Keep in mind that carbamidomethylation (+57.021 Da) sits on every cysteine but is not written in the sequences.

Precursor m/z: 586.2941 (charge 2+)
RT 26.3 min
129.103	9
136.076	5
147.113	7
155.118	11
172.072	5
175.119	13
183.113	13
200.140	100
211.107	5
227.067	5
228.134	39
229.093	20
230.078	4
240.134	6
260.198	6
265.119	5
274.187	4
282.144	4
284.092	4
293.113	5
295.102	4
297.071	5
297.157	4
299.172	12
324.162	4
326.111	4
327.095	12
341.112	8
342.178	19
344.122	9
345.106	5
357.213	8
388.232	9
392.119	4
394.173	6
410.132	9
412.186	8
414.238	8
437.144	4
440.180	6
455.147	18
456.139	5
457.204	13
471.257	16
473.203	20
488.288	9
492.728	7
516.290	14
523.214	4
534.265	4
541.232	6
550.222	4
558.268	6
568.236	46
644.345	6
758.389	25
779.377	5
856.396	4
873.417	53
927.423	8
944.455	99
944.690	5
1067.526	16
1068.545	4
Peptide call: NLADNQQNVR 99%
Precursor error: -0.4 ppm
Explained intensity: 51%
Bond coverage: 8 of 9
Protein: Eukaryotic translation initiation factor 3 subunit D (RvY_03176-1, A0A1D1UN05)
Location: 115-124
Taxon: Ramazzottius varieornatus
Peak assignments: 200.140 [a2]; 944.455 [y8]; 873.417 [y7]; 228.134 [b2]; 758.389 [y6]; 342.178 [QNV internal]; 516.290 [y4]; 175.119 [y1]; 299.172 [b3]; 388.232 [y3]; 927.423 [y8-NH3]; 644.345 [y5]; 211.107 [b2-NH3]; 282.144 [b3-NH3]; 230.078 [DN internal]; 274.187 [y2]; 856.396 [y7-NH3]

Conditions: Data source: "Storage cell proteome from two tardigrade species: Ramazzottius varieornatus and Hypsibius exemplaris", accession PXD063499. The study's record names Ramazzottius varieornatus and Hypsibius exemplaris. Experimental condition: material: storage cells; treatment: starved 48 h. Proteolysis was carried out with trypsin. Recorded with HCD fragmentation (instrument: Orbitrap Exploris 480).